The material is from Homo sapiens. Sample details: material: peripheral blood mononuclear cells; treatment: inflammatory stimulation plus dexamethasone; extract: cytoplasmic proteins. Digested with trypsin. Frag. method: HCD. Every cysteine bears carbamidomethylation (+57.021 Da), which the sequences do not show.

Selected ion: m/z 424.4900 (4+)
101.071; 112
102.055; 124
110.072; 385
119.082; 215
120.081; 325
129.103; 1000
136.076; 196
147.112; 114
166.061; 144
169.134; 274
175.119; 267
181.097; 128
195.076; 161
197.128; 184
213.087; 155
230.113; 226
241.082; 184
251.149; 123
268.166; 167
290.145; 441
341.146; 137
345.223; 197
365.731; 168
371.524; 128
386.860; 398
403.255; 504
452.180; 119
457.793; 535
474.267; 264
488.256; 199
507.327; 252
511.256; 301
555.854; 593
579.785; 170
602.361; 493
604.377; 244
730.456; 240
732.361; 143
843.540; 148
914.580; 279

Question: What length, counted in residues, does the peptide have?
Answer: A total of 15 residues.

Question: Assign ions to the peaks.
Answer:
175.12: y1 +R
345.22: y3 +GI
474.27: y4 +E
602.36: y5 +K
730.46: y6 +K
365.73: y6 2+
843.54: y7 +L
914.58: y8 +A
457.79: y8 2+
507.33: y9 2+ +V
555.85: y10 2+ +P
604.38: y11 2+ +P
403.26: y11 3+
241.08: b2-H2O
102.06: a1
169.13: int(PV-CO)
197.13: int(PV)
230.11: int(TQ)
268.17: int(PVA)
101.07: imm Q

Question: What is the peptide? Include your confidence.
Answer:
* EETQPPVALKKEGIR, firm, 99%